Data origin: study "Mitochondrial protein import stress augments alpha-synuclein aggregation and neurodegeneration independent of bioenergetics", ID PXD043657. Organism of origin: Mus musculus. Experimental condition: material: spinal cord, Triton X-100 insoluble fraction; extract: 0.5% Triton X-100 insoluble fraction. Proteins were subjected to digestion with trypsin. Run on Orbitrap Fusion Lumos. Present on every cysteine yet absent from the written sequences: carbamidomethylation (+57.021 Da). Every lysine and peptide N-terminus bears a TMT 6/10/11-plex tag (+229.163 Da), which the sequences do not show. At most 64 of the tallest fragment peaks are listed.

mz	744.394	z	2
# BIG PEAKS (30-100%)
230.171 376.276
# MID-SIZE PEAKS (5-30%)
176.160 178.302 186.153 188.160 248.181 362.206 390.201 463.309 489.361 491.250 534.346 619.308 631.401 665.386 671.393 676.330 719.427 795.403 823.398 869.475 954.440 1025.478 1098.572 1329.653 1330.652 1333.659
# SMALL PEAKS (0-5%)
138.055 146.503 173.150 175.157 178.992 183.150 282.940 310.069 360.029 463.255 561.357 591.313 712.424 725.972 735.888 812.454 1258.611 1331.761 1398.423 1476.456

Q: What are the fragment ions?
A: 230.171 [whole tag], 376.276 [y1], 390.201 [b1], 823.398 [b5], 676.330 [b4], 534.346 [y3], 954.440 [b6], 463.309 [y2], 795.403 [a5], 362.206 [a1], 491.250 [b2], 619.308 [b3], 665.386 [y4], 1025.478 [b7], 869.475 [y6], 812.454 [y5], 463.255 [a2], 591.313 [a3]

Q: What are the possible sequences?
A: CTQGFMASK, 99%

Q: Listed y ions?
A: y1, y2, y3, y4, y5 and y6.